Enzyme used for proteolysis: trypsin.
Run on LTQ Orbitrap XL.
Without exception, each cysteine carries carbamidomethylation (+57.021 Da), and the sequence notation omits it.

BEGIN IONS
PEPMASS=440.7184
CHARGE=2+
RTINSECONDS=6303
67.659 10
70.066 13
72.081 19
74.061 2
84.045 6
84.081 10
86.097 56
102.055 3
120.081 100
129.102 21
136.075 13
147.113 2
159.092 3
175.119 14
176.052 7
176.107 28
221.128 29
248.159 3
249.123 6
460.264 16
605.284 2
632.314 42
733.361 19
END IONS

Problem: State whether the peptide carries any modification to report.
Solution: None to report.

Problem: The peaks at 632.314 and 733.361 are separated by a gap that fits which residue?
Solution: Gap of 101.047 observed, consistent with residue mass 101.048 for threonine (T).

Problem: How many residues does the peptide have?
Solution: 7 residues long.

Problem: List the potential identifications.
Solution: FTGDVWR (prob. 0.95)

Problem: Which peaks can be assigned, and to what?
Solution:
V immonium 72.081
T immonium 74.061
F immonium 120.081
W immonium 159.092
y1 175.119
a2 221.128
b2 249.123
y3 460.264
y5 632.314
y6 733.361

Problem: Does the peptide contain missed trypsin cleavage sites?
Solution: There are none.

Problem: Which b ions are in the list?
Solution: b2.

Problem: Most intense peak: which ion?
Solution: The signal at m/z 120.081 corresponds to F immonium, namely the immonium ion of phenylalanine.